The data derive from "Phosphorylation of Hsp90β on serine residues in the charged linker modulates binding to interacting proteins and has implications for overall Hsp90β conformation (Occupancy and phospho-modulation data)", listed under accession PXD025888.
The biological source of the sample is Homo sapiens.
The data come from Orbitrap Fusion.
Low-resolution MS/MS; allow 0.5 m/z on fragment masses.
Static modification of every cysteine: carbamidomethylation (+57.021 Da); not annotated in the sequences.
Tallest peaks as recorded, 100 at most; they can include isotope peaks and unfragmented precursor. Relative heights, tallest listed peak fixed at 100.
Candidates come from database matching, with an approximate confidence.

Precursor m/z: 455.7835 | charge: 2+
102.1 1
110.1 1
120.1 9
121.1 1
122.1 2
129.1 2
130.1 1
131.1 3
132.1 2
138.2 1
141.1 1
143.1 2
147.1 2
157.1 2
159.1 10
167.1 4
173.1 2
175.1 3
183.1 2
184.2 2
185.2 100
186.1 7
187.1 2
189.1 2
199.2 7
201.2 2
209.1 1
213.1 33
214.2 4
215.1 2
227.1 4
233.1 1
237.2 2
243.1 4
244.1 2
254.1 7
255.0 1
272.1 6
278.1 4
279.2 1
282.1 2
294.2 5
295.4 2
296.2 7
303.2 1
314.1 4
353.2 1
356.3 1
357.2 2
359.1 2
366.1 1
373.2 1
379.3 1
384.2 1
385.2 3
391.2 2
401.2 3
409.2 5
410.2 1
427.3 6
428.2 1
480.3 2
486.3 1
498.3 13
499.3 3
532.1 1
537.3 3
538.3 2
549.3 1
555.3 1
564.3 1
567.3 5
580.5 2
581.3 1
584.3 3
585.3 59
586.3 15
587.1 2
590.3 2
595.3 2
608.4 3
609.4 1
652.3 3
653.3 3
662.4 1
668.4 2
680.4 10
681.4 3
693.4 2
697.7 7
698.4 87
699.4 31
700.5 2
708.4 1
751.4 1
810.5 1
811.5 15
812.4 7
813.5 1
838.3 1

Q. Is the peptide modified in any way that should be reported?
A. Yes, the following: a heavy SILAC label on R8.

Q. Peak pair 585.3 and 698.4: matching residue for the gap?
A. That is a gap of 113.1, so it matches leucine or isoleucine (L/I) (residue mass 113.1).

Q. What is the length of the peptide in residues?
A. The peptide is 8 residues long.

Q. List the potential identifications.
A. VLLSALER(+10)
Chance of being right: 99%

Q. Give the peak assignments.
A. 185.2 is y1 or a2, 698.4 is y6, 585.3 is y5, 213.1 is b2, 699.4 is y6 isotope, 586.3 is y5 isotope, 811.5 is y7, 498.3 is y4, 680.4 is y6-H2O, 296.2 is y2-H2O, 812.4 is y7 isotope, 427.3 is y3, 567.3 is y5-H2O, 409.2 is y3-H2O, 314.1 is y2, 167.1 is y1-H2O, 499.3 is y4 isotope, 480.3 is y4-H2O, 410.2 is y3-H2O isotope, 428.2 is y3 isotope

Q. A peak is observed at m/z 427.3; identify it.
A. m/z 427.3 is due to y3, that is, the last 3 residues (LER), charge 1+.